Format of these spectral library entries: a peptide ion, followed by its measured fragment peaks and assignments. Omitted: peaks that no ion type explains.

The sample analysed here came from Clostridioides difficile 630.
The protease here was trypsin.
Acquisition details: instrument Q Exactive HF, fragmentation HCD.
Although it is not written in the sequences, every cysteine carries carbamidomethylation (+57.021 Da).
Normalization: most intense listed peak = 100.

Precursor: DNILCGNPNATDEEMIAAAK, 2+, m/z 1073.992
```text
mz:129.1027, int:9, annotation:y1-18
mz:147.1129, int:24, annotation:y1
mz:201.1255, int:6, annotation:y2-17
mz:218.1500, int:12, annotation:y2
mz:230.0770, int:97, annotation:b2
mz:289.1862, int:8, annotation:y3
mz:315.1656, int:8, annotation:a3
mz:332.1012, int:13, annotation:int(CGN)
mz:343.1610, int:68, annotation:b3
mz:360.2251, int:11, annotation:y4
mz:456.2453, int:11, annotation:b4
mz:499.2147, int:10, annotation:int(PNATD)
mz:862.4363, int:11, annotation:y8
mz:1078.5183, int:15, annotation:y10
mz:1149.5522, int:12, annotation:y11
mz:1360.6420, int:100, annotation:y13
mz:1691.7416, int:11, annotation:y16
```
ID confidence: high

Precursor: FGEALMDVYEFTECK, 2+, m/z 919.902
```text
mz:102.0555, int:19, annotation:imm. E
mz:104.0530, int:3, annotation:imm. M
mz:120.0812, int:100, annotation:imm. F
mz:129.1024, int:10, annotation:y1-18
mz:130.0866, int:5, annotation:y1-17
mz:133.0439, int:4, annotation:imm. C(cam)
mz:136.0761, int:8, annotation:imm. Y
mz:147.1130, int:9, annotation:y1
mz:157.1336, int:10, annotation:int(AL-28)
mz:173.0925, int:4, annotation:int(EA-28)
mz:177.1017, int:21, annotation:a2
mz:185.1285, int:13, annotation:int(AL)
mz:187.0715, int:27, annotation:int(GE)
mz:201.0873, int:46, annotation:int(EA)
mz:205.0975, int:99, annotation:b2
mz:258.1085, int:89, annotation:int(GEA)
mz:289.1322, int:10, annotation:y2-18
mz:290.0805, int:3, annotation:int(EC)
mz:290.1161, int:3, annotation:y2-17
mz:293.1135, int:18, annotation:int(YE)
mz:306.1454, int:10, annotation:a3
mz:307.1439, int:83, annotation:y2
mz:314.1726, int:3, annotation:int(EAL)
mz:334.1401, int:94, annotation:b3
mz:346.1439, int:10, annotation:int(MDV)
mz:360.1566, int:29, annotation:int(LMD)
mz:371.1927, int:16, annotation:int(GEAL)
mz:377.1833, int:6, annotation:a4
mz:378.1659, int:14, annotation:int(DVY)
mz:387.1668, int:3, annotation:b4-18
mz:391.1270, int:4, annotation:int(TEC)
mz:405.1774, int:67, annotation:b4
mz:418.1751, int:27, annotation:y3-18
mz:431.1952, int:5, annotation:int(ALMD)
mz:436.1883, int:21, annotation:y3
mz:440.1808, int:3, annotation:int(YEF)
mz:459.2243, int:4, annotation:int(LMDV)
mz:500.2545, int:4, annotation:b5-18
mz:507.2113, int:13, annotation:int(DVYE)
mz:537.2343, int:60, annotation:y4
mz:541.2272, int:3, annotation:int(YEFT)
mz:649.2983, int:4, annotation:b6
mz:666.2920, int:5, annotation:y5-18
mz:684.3027, int:64, annotation:y5
mz:764.3281, int:3, annotation:b7
mz:795.3344, int:3, annotation:y6-18
mz:813.3475, int:37, annotation:y6
mz:976.4099, int:65, annotation:y7
mz:1075.4736, int:34, annotation:y8
mz:1172.4988, int:2, annotation:y9-18
mz:1173.4865, int:4, annotation:y9-17
mz:1190.5060, int:64, annotation:y9
mz:1303.5291, int:4, annotation:y10-18
mz:1321.5499, int:65, annotation:y10
mz:1434.6362, int:23, annotation:y11
```
ID confidence: high